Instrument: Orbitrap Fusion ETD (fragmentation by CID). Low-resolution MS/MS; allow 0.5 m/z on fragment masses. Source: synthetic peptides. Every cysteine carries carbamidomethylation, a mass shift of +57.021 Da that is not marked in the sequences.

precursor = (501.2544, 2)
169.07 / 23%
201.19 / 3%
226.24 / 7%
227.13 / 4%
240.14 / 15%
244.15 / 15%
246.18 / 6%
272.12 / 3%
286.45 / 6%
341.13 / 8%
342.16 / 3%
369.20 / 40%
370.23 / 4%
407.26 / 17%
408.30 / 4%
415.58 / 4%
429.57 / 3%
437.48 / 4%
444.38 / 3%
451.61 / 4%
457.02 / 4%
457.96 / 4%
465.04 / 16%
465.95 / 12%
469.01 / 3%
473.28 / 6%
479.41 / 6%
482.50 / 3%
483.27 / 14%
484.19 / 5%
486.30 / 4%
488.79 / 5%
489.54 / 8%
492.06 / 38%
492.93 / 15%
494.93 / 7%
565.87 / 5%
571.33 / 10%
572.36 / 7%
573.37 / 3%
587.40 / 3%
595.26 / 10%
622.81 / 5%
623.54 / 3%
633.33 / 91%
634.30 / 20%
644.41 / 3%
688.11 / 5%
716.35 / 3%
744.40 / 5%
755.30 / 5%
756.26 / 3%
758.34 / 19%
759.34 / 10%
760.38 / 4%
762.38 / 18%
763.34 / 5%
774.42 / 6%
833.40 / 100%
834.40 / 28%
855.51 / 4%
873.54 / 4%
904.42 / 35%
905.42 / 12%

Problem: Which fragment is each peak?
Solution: {"244.15": "y2 +PK", "407.26": "y3 +Y", "633.33": "y5 +PE", "762.38": "y6 +E", "833.40": "y7 +A", "904.42": "y8 +A", "169.07": "b2 +PA", "240.14": "b3 +A", "369.20": "b4 +E", "595.26": "b6 +PE", "758.34": "b7 +Y", "855.51": "b8 +P", "226.24": "y2-18", "744.40": "y6-18", "492.06": "prec-18^2", "370.23": "b4 13C", "408.30": "y3 13C", "634.30": "y5 13C", "759.34": "b7 13C", "763.34": "y6 13C", "834.40": "y7 13C", "905.42": "y8 13C"}

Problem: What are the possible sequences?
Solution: {"PAAEPEYPK": "99%"}

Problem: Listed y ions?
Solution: y2, y3, y5, y6, y7 and y8.

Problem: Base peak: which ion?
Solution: m/z 833.40 corresponds to y7, i.e. the last 7 residues (AEPEYPK), charge 1+.

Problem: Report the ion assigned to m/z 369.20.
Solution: The peak at m/z 369.20 is b4: the first 4 residues (PAAE), charge 1+.

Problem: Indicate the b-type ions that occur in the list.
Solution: b2, b3, b4, b6, b7 and b8.